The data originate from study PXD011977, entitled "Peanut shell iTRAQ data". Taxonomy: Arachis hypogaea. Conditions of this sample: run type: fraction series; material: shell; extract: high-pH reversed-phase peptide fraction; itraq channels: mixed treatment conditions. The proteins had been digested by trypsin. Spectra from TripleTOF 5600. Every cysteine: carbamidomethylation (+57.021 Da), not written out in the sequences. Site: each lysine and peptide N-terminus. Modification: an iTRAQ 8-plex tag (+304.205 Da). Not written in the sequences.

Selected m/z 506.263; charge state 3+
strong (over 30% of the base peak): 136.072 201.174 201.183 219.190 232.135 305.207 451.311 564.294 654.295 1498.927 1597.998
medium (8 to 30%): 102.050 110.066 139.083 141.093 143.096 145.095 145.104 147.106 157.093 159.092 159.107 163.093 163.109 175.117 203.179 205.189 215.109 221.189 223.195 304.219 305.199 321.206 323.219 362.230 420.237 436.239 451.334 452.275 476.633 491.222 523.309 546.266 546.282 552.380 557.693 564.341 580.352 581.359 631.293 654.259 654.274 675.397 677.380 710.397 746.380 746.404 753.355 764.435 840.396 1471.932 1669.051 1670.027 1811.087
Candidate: DGSLSVYSGDGR [90%]
Modified residues: only the fixed ones
Matched intensity: 13%
Backbone bonds with an ion: 7 of 11
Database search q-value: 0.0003
Protein: Protein-L-isoaspartate O-methyltransferase (Ahy_A01g002555, A0A445EQW5)
Organism: Arachis hypogaea
Residues whose order the peaks leave open: G2-S3, S8-G11
Ions assigned: 175.117 is y1 | 420.237 is b1 | 491.222 is y5 | 546.282 is b3-H2O | 564.294 is b3 | 654.274 is y6 | 677.380 is b4 | 746.404 is b5-H2O | 753.355 is y7 | 840.396 is y8